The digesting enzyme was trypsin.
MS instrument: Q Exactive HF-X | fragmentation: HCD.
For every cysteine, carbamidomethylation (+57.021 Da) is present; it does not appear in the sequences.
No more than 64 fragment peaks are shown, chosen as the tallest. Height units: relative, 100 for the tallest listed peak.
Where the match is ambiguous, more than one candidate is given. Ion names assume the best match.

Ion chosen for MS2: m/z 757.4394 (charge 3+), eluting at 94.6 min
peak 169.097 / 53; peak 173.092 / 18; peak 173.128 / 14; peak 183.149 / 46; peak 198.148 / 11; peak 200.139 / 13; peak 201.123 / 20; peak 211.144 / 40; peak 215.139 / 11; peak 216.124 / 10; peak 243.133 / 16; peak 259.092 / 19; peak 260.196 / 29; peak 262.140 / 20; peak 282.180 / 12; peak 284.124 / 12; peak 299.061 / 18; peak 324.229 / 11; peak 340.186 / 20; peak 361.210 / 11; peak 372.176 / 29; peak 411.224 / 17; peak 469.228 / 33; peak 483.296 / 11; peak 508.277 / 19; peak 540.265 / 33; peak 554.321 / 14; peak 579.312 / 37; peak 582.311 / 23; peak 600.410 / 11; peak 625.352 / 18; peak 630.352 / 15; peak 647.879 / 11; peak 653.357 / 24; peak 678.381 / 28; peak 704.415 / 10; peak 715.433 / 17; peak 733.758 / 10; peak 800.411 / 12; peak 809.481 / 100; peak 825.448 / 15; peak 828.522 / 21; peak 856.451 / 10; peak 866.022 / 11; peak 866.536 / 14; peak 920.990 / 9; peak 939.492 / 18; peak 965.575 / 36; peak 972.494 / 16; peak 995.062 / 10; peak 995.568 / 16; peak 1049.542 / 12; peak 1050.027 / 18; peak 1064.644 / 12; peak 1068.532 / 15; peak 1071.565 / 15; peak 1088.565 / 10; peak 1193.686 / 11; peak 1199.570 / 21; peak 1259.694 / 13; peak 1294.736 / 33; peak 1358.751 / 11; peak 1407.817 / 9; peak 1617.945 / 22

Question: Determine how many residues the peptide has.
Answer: Residue count: 21.

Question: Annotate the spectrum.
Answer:
169.097 → b2
183.149 → int. PI-CO
211.144 → int. PI
215.139 → int. IT
243.133 → int. IE
259.092 → int. EE
260.196 → y2
282.180 → b3
324.229 → int. IPL
340.186 → int. PIE
372.176 → int. IEE
411.224 → b4
469.228 → int. PIEE
483.296 → y9(2+)
540.265 → b5
554.321 → int. PLITE
582.311 → int. PIEEI
600.410 → y6
625.352 → a6
647.879 → y12(2+)
653.357 → b6
704.415 → y13(2+)
715.433 → y7
733.758 → y20(3+)
809.481 → y15(2+)
828.522 → y8
866.022 → y16(2+)
965.575 → y9
995.062 → y18(2+)
995.568 → y18(2+)+i
1064.644 → y10
1193.686 → y11
1294.736 → y12
1407.817 → y13
1617.945 → y15

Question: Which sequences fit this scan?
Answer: APIEEIPLITEVHIDGLAVLK (confidence 99%)